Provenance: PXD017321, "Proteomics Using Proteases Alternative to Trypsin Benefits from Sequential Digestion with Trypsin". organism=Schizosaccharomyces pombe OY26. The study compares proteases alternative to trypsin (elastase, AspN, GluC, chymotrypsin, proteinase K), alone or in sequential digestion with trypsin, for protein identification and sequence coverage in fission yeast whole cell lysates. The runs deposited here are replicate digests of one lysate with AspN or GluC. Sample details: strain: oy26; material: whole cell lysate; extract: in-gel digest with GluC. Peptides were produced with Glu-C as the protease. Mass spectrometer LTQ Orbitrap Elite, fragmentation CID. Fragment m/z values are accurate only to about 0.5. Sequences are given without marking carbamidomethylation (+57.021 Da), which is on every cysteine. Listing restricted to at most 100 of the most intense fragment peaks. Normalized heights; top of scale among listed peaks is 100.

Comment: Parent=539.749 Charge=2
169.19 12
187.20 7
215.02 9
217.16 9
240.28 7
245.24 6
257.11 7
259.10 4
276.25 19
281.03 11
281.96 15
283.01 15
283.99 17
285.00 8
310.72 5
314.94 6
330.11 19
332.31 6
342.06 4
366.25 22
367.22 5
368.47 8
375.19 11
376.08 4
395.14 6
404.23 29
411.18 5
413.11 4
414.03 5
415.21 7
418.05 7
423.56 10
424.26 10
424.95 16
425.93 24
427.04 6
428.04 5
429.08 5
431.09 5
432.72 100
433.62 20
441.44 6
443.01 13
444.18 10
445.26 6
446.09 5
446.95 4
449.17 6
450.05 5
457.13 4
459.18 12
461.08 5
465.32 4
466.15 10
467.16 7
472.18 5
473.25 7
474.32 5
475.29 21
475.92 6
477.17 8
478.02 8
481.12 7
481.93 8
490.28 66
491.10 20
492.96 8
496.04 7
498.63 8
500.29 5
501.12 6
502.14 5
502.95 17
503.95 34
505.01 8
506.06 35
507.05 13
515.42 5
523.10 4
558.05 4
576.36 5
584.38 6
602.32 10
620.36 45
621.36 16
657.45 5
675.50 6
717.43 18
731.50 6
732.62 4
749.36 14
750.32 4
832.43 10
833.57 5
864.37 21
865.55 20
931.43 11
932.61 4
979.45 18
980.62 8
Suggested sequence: VDDESEKKE 0.99
Modified residues: none
Formula: C43H71N11O21
Calculated monoisotopic mass: 1077.4826 Da
Backbone bonds with an ion: 7 of 8
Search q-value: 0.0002
Organism: Schizosaccharomyces pombe
Measured neutral mass: 1077.483 Da
Residues whose order the peaks leave open: S5-E6
Interpreted peaks:
y7(2+)	432.72
y8(2+)	490.28
y5	620.36
y3	404.23
y7	864.37
y2	276.25
b3	330.11
y8	979.45
y5+i	621.36
y6	749.36
b4	459.18
y6(2+)	375.19
b8	931.43
y5-H2O	602.32
b2	215.02
y8+i	980.62
a2	187.20
y6+i	750.32
y2-NH3	259.10
b8+i	932.61